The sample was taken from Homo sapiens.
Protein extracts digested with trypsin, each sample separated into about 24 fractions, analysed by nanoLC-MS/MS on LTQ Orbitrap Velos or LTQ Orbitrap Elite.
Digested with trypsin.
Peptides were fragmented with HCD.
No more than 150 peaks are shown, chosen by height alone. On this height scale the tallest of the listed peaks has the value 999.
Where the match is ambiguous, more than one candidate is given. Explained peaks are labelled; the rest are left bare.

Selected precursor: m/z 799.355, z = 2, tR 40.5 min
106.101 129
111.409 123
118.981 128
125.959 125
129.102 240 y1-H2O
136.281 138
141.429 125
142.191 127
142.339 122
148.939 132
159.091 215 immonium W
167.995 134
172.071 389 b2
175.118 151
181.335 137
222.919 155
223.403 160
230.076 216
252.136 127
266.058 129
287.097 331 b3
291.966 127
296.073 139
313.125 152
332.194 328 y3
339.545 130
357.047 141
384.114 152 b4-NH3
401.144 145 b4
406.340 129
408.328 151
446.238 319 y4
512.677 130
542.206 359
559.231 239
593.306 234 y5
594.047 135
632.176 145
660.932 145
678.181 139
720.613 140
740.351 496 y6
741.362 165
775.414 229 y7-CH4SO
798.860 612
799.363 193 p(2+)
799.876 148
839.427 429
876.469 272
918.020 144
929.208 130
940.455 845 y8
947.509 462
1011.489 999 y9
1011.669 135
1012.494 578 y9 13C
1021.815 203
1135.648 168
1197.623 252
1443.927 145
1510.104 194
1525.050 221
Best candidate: GNDNWATVM(+15.99)FNGQK [confident, 99%]
Chemical formula: C68H100N20O23S | Calculated monoisotopic mass: 1596.6991 Da | Explained intensity: 40% | From protein: Neutrophil cytosol factor 2 (NCF2, P19878) | Protein positions: 273-286 | Organism: Homo sapiens | Order taken from the database: G1-N2, T7-V8, G12-K14